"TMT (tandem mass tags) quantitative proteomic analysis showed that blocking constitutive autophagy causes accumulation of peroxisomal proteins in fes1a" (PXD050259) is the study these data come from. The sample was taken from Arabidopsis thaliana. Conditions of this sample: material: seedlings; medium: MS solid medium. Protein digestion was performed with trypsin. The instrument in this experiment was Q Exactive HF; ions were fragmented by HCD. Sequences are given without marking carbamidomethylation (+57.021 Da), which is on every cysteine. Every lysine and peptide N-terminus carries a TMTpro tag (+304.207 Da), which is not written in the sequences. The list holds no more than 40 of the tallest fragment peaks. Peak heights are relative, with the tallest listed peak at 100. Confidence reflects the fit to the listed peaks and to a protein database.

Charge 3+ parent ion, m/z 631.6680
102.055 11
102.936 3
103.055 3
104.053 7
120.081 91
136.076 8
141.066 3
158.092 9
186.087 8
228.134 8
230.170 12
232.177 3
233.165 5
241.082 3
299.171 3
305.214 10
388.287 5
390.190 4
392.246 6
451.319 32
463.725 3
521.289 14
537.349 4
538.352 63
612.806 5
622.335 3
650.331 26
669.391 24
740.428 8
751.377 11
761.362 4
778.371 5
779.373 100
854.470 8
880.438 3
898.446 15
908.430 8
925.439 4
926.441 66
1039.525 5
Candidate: SEEEFINAMSK
Est. probability: 99%
Modifications: only the fixed ones
Chemical formula: C70[13C]14H135N15[15N]4O27S
Monoisotopic mass: 1891.9847 Da
Error: -1.3 ppm
Stretches of unproven order: none
Explained peaks: 102.055 E immonium, 104.053 M immonium, 120.081 F immonium, 158.092 internal NA-CO, 186.087 internal NA, 228.134 internal IN, 299.171 internal INA, 305.214 tag ion, 392.246 b_1, 451.319 y_1, 521.289 b_2, 538.352 y_2, 622.335 y_8++, 650.331 b_3, 669.391 y_3, 740.428 y_4, 751.377 y_10++, 761.362 b_4-H2O, 779.373 b_4, 854.470 y_5, 898.446 a_5, 908.430 b_5-H2O, 926.441 b_5, 1039.525 b_6